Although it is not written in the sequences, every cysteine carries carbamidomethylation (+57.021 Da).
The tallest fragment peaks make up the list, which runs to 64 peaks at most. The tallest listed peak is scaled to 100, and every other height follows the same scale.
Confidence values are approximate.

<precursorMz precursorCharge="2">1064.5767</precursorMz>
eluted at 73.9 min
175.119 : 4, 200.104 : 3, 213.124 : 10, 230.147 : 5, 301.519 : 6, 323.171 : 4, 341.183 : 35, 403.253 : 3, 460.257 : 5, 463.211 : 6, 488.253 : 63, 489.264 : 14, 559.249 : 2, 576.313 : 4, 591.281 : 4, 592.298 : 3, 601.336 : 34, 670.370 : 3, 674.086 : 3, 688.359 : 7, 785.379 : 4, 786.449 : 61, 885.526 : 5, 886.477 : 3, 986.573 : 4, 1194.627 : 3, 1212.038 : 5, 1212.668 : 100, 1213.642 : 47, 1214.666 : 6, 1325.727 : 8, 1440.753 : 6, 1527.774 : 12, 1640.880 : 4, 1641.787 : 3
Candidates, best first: {"(+27.99)-IAQFLSDIPETVPLSTVNR": "90%"}
Modifications: formylation on the N-terminus
Theoretical neutral mass: 2127.1212 Da
Precursor error: +8.3 ppm
Explained intensity: 77%
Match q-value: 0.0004
Organism: Homo sapiens
Residues whose order the peaks leave open: I1-A2, P9-E10, P13-L14, S15-N18
Identified fragments: y11 at 1212.668, b4 at 488.253, y7 at 786.449, b3 at 341.183, b5 at 601.336, y14 at 1527.774, b2 at 213.124, y12 at 1325.727, b6 at 688.359, y13 at 1440.753, a4 at 460.257, y8 at 885.526, b7-H2O at 785.379, y15 at 1640.880, y5 at 576.313, y1 at 175.119, y9 at 986.573, b3-H2O at 323.171, y11-H2O at 1194.627, AQ internal at 200.104

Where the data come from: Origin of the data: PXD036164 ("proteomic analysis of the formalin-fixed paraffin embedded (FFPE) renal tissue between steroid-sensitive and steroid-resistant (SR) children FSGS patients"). Origin (species): Homo sapiens. Sample details: material: kidney biopsy, formalin-fixed paraffin-embedded; clinical group: focal segmental glomerulosclerosis (children). Protein digestion was performed with trypsin. MS instrument: Q Exactive HF | fragmentation: HCD.